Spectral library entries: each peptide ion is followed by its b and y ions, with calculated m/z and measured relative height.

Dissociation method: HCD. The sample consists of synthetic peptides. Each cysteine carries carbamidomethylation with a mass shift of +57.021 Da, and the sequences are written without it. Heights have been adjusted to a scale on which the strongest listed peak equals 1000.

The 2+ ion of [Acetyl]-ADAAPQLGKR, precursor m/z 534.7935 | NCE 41
175.119[250] y1
229.082[250] b2
300.119[350] b3
301.193[10] y5^2
303.214[20] y2
349.719[440] y6^2
360.235[160] y3
371.156[20] b4
385.238[70] y7^2
420.756[10] y8^2
473.319[240] y4
478.270[20] y9^2
601.378[170] y5
698.431[1000] y6
769.468[390] y7
840.505[90] y8
955.532[50] y9

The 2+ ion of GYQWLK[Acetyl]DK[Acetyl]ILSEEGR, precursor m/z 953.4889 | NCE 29
175.119[60] y1
221.092[230] b2
232.140[220] y2
349.151[490] b3
361.183[170] y3
490.226[90] y4
535.230[260] b4
577.258[750] y5
648.314[220] b5
690.342[700] y6
803.426[310] y7
933.446[60] b7
973.531[370] y8
1088.558[840] y9
1258.664[1000] y10
1371.748[390] y11
1557.827[260] y12

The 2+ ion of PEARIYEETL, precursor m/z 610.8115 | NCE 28
132.102[250] y1
227.103[120] b2
233.150[520] y2
298.140[20] b3
362.192[30] y3
365.698[50] b6^2
430.219[250] b7^2
454.241[70] b4
491.235[10] y4
494.740[720] b8^2
545.264[560] b9^2
567.325[100] b5
730.388[230] b6
859.431[440] b7
923.483[20] y7
988.473[1000] b8
994.520[170] y8
1089.521[280] b9
1123.563[130] y9

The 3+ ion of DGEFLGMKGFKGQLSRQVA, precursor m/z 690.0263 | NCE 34
173.056[340] b2
189.123[30] y2
302.098[1000] b3
449.167[180] b4
473.283[50] y4
493.791[90] y9^2
560.315[240] y5
562.251[20] b5
567.325[40] y10^2
595.836[130] y11^2
659.883[290] y12^2
673.399[240] y6
725.403[120] y13^2
753.914[780] y14^2
801.458[150] y7
810.456[440] y15^2
858.479[540] y8
876.448[20] b16^2
883.990[250] y16^2
948.512[40] y17^2
986.574[150] y9
1133.643[60] y10
1190.664[210] y11

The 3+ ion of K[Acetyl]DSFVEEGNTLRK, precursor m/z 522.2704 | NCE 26
147.113[20] y1
259.176[20] y4^2
286.140[250] b2
303.214[20] y2
316.198[20] y5^2
344.709[130] y6^2
373.172[70] b3
374.679[20] b6^2
409.230[120] y7^2
416.298[40] y3
439.201[20] b7^2
473.751[120] y8^2
517.346[80] y4
520.240[100] b4
523.285[180] y9^2
575.257[10] b10^2
596.820[180] y10^2
619.309[110] b5
631.389[40] y5
640.336[1000] y11^2
688.410[180] y6
697.849[680] y12^2
709.849[20] b12^2
748.351[90] b6
817.453[120] y7
934.415[10] b8
946.495[90] y8
1045.564[30] y9

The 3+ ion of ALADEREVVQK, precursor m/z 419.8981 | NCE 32
147.113[530] y1
185.128[450] b2
275.171[200] y2
374.240[110] y3
379.730[30] y6^2
444.251[910] y7^2
501.764[180] y8^2
537.283[1000] y9^2
593.825[220] y10^2

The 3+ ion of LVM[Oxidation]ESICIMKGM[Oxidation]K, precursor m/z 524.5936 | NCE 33
147.113[474] y1
213.160[710] b2
240.136[66] y4^2
294.148[79] y2
351.170[487] y3
360.195[118] b3
442.214[395] y7^2
479.265[460] y4
498.756[250] y8^2
542.272[316] y9^2
576.270[79] b5
606.793[421] y10^2
610.305[619] y5
611.306[224] b10^2
639.816[263] b11^2
680.311[1000] y11^2
723.389[355] y6
729.845[263] y12^2
883.420[803] y7
996.504[171] y8
1083.536[368] y9

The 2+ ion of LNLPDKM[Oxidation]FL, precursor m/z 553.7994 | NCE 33
132.102[60] y1
228.134[1000] b2
279.170[50] y2
341.218[50] b3
383.694[110] y6^2
426.206[50] y3
440.236[20] y7^2
554.301[70] y4
669.328[40] y5
681.393[20] b6
766.380[520] y6
828.428[60] b7
879.464[100] y7
975.497[30] b8
993.507[20] y8

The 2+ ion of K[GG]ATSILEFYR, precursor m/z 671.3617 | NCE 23
175.119[120] y1
314.182[620] b2
338.182[140] y2
415.230[300] b3
485.251[270] y3
502.262[90] b4
615.346[310] b5
727.377[460] y5
728.430[230] b6
840.461[150] y6
857.473[190] b7
927.493[360] y7
1004.541[90] b8
1028.541[1000] y8
1099.578[130] y9
1167.604[90] b9

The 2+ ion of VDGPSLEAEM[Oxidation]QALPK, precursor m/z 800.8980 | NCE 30
147.113[80] y1
215.103[60] b2
244.166[1000] y2
272.124[60] b3
357.250[150] y3
369.177[30] b4
428.287[60] y4
456.209[30] b5
556.345[50] y5
569.293[60] b6
573.297[10] y10^2
665.340[250] y12^2
693.850[170] y13^2
698.336[40] b7
703.381[110] y6
751.364[40] y14^2
769.373[50] b8
832.423[160] y7
898.415[30] b9
903.460[480] y8
1032.503[610] y9
1145.587[160] y10
1232.619[110] y11
1244.546[60] b12
1329.672[40] y12
1357.630[50] b13
1386.693[40] y13

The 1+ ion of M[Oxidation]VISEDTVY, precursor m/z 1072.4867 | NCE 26
247.111[460] b2
281.150[10] y2
360.195[1000] b3
447.227[300] b4
576.270[270] b5
626.267[30] y5
691.297[520] b6
713.299[100] y6
792.344[810] b7
826.383[110] y7
891.413[660] b8

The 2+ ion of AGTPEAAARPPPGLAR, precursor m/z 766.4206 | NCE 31
175.119[510] y1
230.114[80] b3
456.209[40] b5
503.301[50] y10^2
513.314[40] y5
527.246[40] b6
538.820[570] y11^2
598.283[40] b7
610.367[80] y6
643.846[60] b14^2
651.867[210] y13^2
669.320[30] b8
702.391[60] y14^2
707.420[1000] y7
730.902[30] y15^2
825.421[470] b9
1286.685[80] b14
1302.728[30] y13
1357.722[220] b15

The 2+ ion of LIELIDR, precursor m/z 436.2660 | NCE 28
175.119[90] y1
227.175[190] b2
290.146[40] y2
356.218[40] b3
403.230[100] y3
516.314[190] y4
645.357[1000] y5
758.441[200] y6